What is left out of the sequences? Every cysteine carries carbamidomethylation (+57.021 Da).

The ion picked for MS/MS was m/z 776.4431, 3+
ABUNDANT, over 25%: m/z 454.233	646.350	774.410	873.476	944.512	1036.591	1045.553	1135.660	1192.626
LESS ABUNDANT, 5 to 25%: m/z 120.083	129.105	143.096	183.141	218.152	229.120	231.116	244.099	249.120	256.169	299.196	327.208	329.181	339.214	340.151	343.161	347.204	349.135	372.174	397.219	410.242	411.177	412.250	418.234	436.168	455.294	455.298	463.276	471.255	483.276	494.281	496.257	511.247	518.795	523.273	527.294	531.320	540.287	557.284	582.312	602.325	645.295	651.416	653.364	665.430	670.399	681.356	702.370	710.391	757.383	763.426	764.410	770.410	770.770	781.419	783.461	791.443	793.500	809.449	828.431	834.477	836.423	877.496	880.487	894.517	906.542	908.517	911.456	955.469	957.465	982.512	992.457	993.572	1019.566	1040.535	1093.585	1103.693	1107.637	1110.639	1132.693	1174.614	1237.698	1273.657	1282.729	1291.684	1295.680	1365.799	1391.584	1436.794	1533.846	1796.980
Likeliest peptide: AALAKPIQDQVFTAVQDIAEAK (prob. 99%)
Elemental formula: C104H171N27O33 | Monoisotopic mass: 2326.2533 Da | Precursor error: +23.3 ppm | Backbone bonds with an ion: 17 of 21 | Source protein: Outer membrane chaperone Skp (OmpH) (Fjoh_1689, A5FJA2) | Organism: Flavobacterium johnsoniae | Stretches of unproven order: A1-L3, P6-I7, A21-K22
Ions assigned:
mz,ion
120.083,immonium F
129.105,y1-H2O
218.152,y2
229.120,int DI
244.099,int QD
256.169,b3
327.208,b4
329.181,y3-H2O
343.161,int DQV
347.204,y3
418.234,y4
454.233,int PIQD
455.298,b5
518.795,b10++
523.273,y10++
531.320,y5
646.350,y6
665.430,b7
681.356,int PIQDQV
710.391,y13++
757.383,y7-NH3
770.410,prec-H2O+++
770.770,prec-NH3+++
774.410,y7
793.500,b8
873.476,y8
908.517,b9
944.512,y9
982.512,b19-NH3++
1019.566,b10-NH3
1036.591,b10
1045.553,y10
1135.660,b11
1174.614,y11-H2O
1192.626,y11
1273.657,y12-H2O
1282.729,b12
1291.684,y12
1365.799,b13-H2O
1436.794,b14-H2O
1796.980,b17

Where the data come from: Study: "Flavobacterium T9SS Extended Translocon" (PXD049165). Material from Flavobacterium johnsoniae UW101 was analysed. Sample conditions: strain: UW101. Cleaved with trypsin. Tandem mass spectra were obtained on TripleTOF 5600.